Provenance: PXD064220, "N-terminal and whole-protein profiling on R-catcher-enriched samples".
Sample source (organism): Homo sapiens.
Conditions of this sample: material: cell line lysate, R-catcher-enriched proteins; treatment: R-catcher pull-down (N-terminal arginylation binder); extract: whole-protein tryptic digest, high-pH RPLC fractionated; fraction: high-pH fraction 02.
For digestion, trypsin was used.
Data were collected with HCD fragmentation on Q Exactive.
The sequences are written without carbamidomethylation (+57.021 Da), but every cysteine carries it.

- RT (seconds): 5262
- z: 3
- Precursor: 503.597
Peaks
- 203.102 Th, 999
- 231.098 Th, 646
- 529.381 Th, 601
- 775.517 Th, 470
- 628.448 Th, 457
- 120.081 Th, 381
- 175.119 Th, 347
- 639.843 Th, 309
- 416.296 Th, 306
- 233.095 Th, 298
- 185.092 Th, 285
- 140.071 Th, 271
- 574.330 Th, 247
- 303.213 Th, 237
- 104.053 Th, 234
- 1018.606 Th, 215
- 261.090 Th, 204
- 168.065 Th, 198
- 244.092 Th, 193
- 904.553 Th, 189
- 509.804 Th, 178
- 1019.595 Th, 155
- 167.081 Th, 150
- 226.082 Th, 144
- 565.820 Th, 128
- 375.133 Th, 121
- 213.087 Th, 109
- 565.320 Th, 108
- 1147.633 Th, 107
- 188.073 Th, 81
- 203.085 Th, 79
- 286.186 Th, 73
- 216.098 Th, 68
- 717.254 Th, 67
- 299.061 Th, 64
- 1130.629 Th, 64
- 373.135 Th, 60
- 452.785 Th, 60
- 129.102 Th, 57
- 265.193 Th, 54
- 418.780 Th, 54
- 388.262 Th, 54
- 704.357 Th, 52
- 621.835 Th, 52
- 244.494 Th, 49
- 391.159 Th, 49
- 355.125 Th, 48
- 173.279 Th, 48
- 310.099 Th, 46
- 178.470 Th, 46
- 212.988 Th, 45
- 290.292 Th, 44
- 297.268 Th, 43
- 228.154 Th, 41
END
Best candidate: unknown